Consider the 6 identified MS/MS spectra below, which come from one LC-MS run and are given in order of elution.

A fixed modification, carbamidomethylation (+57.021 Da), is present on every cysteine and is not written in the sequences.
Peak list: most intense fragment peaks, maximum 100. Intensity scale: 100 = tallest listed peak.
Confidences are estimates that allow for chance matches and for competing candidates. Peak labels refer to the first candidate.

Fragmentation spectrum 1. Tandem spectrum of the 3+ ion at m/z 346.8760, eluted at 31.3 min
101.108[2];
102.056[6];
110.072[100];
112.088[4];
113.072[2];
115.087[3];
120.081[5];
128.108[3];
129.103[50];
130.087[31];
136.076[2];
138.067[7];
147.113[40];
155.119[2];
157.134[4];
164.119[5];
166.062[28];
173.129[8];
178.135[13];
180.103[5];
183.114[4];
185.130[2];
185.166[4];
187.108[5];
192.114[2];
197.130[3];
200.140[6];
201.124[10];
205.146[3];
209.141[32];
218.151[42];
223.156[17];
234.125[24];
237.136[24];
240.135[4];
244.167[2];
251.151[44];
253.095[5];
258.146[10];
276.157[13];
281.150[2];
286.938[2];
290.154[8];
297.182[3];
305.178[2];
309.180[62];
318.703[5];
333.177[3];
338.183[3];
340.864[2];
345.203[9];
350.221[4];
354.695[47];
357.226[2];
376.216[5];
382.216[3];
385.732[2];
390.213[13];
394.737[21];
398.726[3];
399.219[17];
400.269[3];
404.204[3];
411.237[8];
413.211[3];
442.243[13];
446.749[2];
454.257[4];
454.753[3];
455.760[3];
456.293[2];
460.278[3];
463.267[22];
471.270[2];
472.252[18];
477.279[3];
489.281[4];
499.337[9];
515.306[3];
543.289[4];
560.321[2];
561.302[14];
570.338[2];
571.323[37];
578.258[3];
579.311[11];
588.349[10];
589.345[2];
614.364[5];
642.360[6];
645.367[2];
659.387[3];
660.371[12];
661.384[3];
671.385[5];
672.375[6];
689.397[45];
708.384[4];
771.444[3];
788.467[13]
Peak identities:
y1 147.113
y2 218.151
y3 333.177
y4 489.281
y5 588.349
y6 689.397
y6^2+ 345.203
y7 788.467
y7^2+ 394.737
y8^2+ 463.267
y8^3+ 309.180
b2 251.151
b3 350.221
b7^2+ 411.237
y1-H2O 129.103
y1-NH3 130.087
y2-H2O 200.140
y2-NH3 201.124
y4-H2O 471.270
y4-NH3 472.252
y5-H2O 570.338
y5-NH3 571.323
y6-H2O 671.385
y6-NH3 672.375
y7-NH3 771.444
y7-H2O^2+ 385.732
y8-H2O^2+ 454.257
y8-NH3^2+ 454.753
a2 223.156
int. HV-CO 209.141
int. HV 237.136
int. HVT 338.183
int. TVR 357.226
int. VRDA 442.243
int. VTVR 456.293
imm(K) 101.108
imm(H) 110.072
imm(R-NH3) 112.088
Candidates, best first:
1. LHVTVRDAK, probability 99%
Monoisotopic mass: 1037.5982 Da
Precursor error: +7.7 ppm
Backbone bonds with an ion: 8 of 8
Protein: Protein kinase C alpha type (PRKCA, P17252)
Precursor neutral mass: 1037.606 Da

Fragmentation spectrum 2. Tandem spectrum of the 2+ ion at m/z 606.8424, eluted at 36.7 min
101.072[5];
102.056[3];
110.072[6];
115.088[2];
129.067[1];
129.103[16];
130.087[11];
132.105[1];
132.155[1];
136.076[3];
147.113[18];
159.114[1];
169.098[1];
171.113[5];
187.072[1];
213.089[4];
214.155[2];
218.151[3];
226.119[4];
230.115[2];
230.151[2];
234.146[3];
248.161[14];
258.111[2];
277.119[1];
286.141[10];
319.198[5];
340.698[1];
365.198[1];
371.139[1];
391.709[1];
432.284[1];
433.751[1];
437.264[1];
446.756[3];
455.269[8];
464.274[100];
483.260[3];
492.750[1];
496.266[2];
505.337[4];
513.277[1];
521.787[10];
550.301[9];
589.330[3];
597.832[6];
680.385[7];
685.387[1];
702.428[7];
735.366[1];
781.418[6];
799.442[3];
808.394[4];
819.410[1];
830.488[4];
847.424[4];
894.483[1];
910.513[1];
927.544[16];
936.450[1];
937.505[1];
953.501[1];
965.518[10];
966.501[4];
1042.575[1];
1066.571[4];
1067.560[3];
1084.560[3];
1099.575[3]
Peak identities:
y1 147.113
y2 248.161
y3 319.198
y4 432.284
y6 702.428
y7 830.488
y8 927.544
y8^2+ 464.274
y9 1042.575
y9^2+ 521.787
y10^2+ 550.301
b2 171.113
b3 286.141
b8 894.483
b9 965.518
b9^2+ 483.260
b10 1066.571
y1-H2O 129.103
y1-NH3 130.087
y2-H2O 230.151
y8-NH3 910.513
y8-H2O^2+ 455.269
y9-NH3^2+ 513.277
p-H2O^2+ 597.832
int. DP 213.089
int. PQ 226.119
int. PQNR 496.266
int. PQNRIA 680.385
imm(Q) 101.072
Candidates, best first:
1. LGDPQNRIATK, probability 99%
Monoisotopic mass: 1211.6622 Da
Precursor error: +6.6 ppm
Backbone bonds with an ion: 9 of 10
Protein: CCAAT/enhancer-binding protein zeta (CEBPZ, Q03701)
Precursor neutral mass: 1211.670 Da

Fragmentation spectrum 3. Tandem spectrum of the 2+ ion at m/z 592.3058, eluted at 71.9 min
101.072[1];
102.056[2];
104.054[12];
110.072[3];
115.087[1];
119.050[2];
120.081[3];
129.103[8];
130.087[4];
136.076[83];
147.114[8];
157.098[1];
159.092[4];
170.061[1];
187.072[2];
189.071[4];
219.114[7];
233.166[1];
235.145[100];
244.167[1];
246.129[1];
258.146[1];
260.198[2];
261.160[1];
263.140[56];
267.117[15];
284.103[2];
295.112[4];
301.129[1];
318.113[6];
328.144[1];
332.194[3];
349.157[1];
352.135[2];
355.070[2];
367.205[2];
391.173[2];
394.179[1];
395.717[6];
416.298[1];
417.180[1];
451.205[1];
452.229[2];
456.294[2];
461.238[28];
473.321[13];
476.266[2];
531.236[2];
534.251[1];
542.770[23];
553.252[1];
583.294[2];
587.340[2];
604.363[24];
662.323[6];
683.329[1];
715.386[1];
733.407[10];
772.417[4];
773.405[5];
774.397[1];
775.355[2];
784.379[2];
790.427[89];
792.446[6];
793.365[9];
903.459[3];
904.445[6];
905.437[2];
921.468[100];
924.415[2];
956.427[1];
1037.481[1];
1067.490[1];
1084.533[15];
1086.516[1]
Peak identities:
y1 147.114
y2 260.198
y3 416.298
y4 473.321
y5 604.363
y6 733.407
y6^2+ 367.205
y7 790.427
y7^2+ 395.717
y8 921.468
y8^2+ 461.238
y9 1084.533
y9^2+ 542.770
b2 263.140
b3 394.179
b4 451.205
b8 924.415
y1-H2O 129.103
y1-NH3 130.087
y4-NH3 456.294
y5-NH3 587.340
y7-H2O 772.417
y7-NH3 773.405
y8-H2O 903.459
y8-NH3 904.445
y8-H2O^2+ 452.229
a2 235.145
p-H2O^2+ 583.294
int. GE 187.072
int. MG 189.071
int. YM-CO 267.117
int. YM 295.112
int. MGE 318.113
int. YMG 352.135
imm(E) 102.056
imm(M) 104.054
imm(Y) 136.076
Candidates, best first:
1. VYMGEMGRLK, probability 99%
Monoisotopic mass: 1182.5889 Da
Precursor error: +6.8 ppm
Backbone bonds with an ion: 9 of 9
Protein: NADPH--cytochrome P450 reductase (POR, P16435)
Precursor neutral mass: 1182.597 Da

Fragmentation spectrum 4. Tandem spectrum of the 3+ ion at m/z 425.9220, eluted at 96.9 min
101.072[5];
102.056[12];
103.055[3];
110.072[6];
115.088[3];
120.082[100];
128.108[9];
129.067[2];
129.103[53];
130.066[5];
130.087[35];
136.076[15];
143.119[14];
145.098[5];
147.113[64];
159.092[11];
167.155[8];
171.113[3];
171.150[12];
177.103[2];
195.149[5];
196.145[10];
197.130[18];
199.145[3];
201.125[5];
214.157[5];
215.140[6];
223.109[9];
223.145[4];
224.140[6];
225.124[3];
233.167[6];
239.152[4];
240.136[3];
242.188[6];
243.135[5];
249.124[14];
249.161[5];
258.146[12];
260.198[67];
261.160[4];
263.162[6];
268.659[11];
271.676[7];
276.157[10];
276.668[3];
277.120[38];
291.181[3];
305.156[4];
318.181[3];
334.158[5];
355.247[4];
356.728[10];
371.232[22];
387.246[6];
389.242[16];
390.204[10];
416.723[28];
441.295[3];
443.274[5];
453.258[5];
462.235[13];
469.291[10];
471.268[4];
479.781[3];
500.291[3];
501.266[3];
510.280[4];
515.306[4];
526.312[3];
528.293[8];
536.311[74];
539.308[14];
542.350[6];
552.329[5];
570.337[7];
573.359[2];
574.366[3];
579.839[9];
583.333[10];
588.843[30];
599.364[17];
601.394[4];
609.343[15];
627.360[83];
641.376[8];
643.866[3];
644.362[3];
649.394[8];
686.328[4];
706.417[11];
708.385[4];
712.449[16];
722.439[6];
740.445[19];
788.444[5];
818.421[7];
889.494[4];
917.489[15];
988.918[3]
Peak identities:
y1 147.113
y2 260.198
y3 389.242
y4 536.311
y4^2+ 268.659
y5 649.394
y6 706.417
y10^2+ 539.308
y11^2+ 588.843
b2 199.145
b3 355.247
b5 469.291
b6 570.337
b7 627.360
b8 740.445
y1-H2O 129.103
y1-NH3 130.087
y2-H2O 242.188
y3-H2O 371.232
y11-H2O^2+ 579.839
b6-H2O 552.329
b6-H2O^2+ 276.668
b8-H2O 722.439
a2 171.150
a5 441.295
a7 599.364
a8 712.449
int. GL-CO 143.119
int. GL 171.113
int. EL-CO 215.140
int. EL-H2O 225.124
int. LF-CO 233.167
int. EL 243.135
int. FE-CO 249.124
int. LF 261.160
int. FE 277.120
int. GLF 318.181
int. LFE 390.204
imm(E) 102.056
imm(F) 120.082
Candidates, best first:
1. VVRGGTGLFELK, probability 99%
Monoisotopic mass: 1274.7347 Da
Precursor error: +7.4 ppm
Backbone bonds with an ion: 10 of 11
Protein: DNA-directed RNA polymerase I subunit RPA1 (POLR1A, O95602)
Precursor neutral mass: 1274.744 Da

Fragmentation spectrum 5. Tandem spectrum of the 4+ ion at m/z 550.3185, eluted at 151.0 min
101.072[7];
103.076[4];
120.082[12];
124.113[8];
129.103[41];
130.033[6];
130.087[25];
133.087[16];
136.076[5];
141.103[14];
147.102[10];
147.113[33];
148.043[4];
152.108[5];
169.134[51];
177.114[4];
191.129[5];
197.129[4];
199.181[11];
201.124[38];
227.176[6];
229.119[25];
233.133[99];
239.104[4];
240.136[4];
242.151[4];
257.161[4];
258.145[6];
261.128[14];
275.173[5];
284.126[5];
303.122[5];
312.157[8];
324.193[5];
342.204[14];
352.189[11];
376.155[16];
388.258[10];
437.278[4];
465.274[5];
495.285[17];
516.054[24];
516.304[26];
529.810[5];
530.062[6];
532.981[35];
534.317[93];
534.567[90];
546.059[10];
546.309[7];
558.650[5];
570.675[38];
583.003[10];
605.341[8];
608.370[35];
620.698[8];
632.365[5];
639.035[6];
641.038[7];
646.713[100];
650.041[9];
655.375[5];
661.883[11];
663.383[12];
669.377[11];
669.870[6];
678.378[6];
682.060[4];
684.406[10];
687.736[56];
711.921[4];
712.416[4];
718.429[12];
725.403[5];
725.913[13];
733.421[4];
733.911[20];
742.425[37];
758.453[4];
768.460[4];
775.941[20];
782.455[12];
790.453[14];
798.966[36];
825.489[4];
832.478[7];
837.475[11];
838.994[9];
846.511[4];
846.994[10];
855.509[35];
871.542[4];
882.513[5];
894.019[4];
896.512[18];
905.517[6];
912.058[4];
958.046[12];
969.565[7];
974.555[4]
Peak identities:
y1 147.113
y2 275.173
y3 388.258
y6 758.453
y7 871.542
y13^2+ 742.425
y13^3+ 495.285
y14^2+ 798.966
y14^3+ 532.981
y15^2+ 855.509
y15^3+ 570.675
y16^2+ 912.058
y16^3+ 608.370
y17^2+ 969.565
y17^3+ 646.713
y18^3+ 684.406
b2 261.128
b3 376.155
y1-H2O 129.103
y1-NH3 130.087
y2-H2O 257.161
y2-NH3 258.145
y13-H2O^2+ 733.421
y13-NH3^2+ 733.911
y14-NH3^2+ 790.453
y15-H2O^2+ 846.511
y15-NH3^2+ 846.994
b2-CH4SO 197.129
b3-CH4SO 312.157
a2 233.133
p-CH4SO^4+ 534.317
p-NH3^4+ 546.059
int. LI-CO 199.181
int. ID-CO 201.124
int. LI 227.176
int. ID 229.119
int. QL 242.151
int. IDL 342.204
imm(Q) 101.072
p-CH4SO^4+ isotope 534.567
p-NH3^4+ isotope 546.309
Candidates, best first:
1. M[Oxidation]IDLIIPRGSSQLVRDIQK, probability 99%
Monoisotopic mass: 2197.2253 Da
Precursor error: +8.9 ppm
Backbone bonds with an ion: 11 of 18
Protein: Delta-1-pyrroline-5-carboxylate synthase (ALDH18A1, P54886)
Precursor neutral mass: 2197.245 Da

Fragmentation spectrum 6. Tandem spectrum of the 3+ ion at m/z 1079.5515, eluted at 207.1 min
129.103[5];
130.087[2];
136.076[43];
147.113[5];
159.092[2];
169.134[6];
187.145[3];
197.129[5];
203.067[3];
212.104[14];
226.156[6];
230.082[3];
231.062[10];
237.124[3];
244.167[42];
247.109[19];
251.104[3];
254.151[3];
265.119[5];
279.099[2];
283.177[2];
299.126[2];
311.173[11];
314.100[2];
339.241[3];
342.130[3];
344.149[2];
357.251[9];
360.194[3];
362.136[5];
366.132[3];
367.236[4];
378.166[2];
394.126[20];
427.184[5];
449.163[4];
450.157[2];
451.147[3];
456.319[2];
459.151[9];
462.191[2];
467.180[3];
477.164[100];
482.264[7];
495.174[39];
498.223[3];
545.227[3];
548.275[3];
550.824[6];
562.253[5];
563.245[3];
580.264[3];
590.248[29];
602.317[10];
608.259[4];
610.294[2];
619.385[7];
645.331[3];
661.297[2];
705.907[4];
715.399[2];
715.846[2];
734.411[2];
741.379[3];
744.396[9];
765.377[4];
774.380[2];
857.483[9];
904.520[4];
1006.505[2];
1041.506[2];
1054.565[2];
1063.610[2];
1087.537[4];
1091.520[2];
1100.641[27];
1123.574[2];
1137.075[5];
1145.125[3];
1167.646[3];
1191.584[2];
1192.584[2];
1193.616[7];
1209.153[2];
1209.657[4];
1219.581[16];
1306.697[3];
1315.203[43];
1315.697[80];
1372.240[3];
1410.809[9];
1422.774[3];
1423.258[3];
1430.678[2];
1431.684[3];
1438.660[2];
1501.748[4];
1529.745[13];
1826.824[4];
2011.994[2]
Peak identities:
y1 147.113
y2 244.167
y3 357.251
y4 456.319
y5 619.385
y6 734.411
y8 904.520
y10 1100.641
y10^2+ 550.824
y13 1410.809
y13^2+ 705.907
y21^2+ 1209.153
y23^2+ 1315.203
b2 231.062
b3 394.126
b4 495.174
b5 608.259
b12 1438.660
b15 1826.824
y1-H2O 129.103
y1-NH3 130.087
y2-H2O 226.156
y3-H2O 339.241
b4-H2O 477.164
b5-H2O 590.248
b25-H2O^2+ 1431.684
a2 203.067
a3 366.132
a4 467.180
a5 580.264
int. VP-CO 169.134
int. VP 197.129
int. PN 212.104
int. YT-CO 237.124
int. YT-H2O 247.109
int. DY-CO 251.104
int. PVG 254.151
int. YT 265.119
int. DY 279.099
int. PNV 311.173
int. PDE 342.130
int. PVGI 367.236
int. DYV 378.166
int. PVGID 482.264
int. PVGIDY 645.331
int. PDEYR 661.297
int. PDEYRI 774.380
imm(Y) 136.076
y21^2+ isotope 1209.657
y23^2+ isotope 1315.697
Candidates, best first:
1. DDYTIPDEYRIGPYQPNVPVGIDYVIPK, probability 99%
Monoisotopic mass: 3235.6077 Da
Precursor error: +7.7 ppm
Backbone bonds with an ion: 15 of 27
Protein: Matrin-3 (MATR3, P43243)
Precursor neutral mass: 3235.633 Da

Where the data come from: Taxon: Homo sapiens. The sample: method: Q Exactive, LC-MS/MS. The protease used was trypsin. Fragmentation method: HCD.